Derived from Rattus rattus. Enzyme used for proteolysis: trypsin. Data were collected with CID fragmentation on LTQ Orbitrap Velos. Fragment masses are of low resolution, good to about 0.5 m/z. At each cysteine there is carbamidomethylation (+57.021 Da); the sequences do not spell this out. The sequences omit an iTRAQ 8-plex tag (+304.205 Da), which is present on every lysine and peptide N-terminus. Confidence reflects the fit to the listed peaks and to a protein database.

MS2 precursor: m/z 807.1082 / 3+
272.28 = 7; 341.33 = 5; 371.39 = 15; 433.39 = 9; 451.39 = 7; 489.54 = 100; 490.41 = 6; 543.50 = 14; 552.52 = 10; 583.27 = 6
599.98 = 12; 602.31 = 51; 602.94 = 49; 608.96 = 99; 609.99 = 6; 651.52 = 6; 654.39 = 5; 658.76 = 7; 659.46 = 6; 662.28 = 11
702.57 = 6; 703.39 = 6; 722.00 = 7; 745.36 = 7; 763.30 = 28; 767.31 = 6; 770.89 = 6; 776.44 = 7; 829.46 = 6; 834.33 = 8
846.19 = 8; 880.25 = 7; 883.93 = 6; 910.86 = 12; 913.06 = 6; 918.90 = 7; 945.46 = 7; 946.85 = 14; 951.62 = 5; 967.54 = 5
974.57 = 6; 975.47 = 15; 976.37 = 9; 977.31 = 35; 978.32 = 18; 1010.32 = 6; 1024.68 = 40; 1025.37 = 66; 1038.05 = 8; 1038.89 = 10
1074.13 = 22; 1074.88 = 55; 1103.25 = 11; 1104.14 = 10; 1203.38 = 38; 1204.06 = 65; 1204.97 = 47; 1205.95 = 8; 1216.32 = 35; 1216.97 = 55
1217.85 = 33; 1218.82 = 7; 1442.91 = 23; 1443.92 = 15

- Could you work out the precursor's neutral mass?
  From (m/z − 1.00728) × 3 we get 2418.303 Da.

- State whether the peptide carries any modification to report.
  Negative.

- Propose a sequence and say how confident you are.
  QTQTPDQLPEPPEALVVPR (prob. 99%)

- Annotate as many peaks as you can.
  - y(2), 272.28
- y(3), 371.39
- y(5), 583.27
- y(6), 654.39
- y(9), 977.31
- y(9)^2, 489.54
- y(11), 1203.38
- y(11)^2, 602.31
- y(12)^2, 658.76
- b(1), 433.39
- b(3), 662.28
- b(4), 763.30
- b(7)^2, 552.52
- b(8)^2, 608.96
- b(10), 1442.91
- b(10)^2, 722.00
- b(14)^2, 918.90
- b(16)^2, 1025.37
- b(17)^2, 1074.88
- b(4)-H2O, 745.36
- b(6) or b(15)^2, 975.47
- y(9)+i, 978.32
- b(10)+i, 1443.92